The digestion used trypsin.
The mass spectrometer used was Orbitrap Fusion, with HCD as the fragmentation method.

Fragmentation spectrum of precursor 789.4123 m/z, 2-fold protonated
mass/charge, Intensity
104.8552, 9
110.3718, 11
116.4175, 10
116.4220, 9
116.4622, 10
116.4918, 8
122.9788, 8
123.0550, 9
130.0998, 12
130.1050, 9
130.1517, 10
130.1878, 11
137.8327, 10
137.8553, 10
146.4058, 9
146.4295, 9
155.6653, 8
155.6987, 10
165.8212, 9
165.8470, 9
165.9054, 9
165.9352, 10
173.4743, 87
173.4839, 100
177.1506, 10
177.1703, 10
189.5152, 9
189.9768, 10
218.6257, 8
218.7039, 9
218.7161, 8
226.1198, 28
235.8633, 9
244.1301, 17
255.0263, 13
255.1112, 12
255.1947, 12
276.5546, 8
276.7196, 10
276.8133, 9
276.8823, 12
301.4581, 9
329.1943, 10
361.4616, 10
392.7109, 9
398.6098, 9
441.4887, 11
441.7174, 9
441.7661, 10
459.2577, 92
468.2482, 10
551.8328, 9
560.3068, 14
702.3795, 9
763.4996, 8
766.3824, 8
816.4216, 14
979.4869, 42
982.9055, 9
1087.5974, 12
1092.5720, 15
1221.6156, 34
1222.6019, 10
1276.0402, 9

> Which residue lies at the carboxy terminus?
It is lysine (K).

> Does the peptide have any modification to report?
No reportable modification.

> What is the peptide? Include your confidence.
AATLELYNAATPQSK [very high, 99%]

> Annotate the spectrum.
226.1198	b(3)-H2O
244.1301	b(3)
459.2577	y(4)
468.2482	b(5)-H2O
560.3068	y(5)
702.3795	y(7)
816.4216	y(8)
979.4869	y(9)
1092.5720	y(10)
1221.6156	y(11)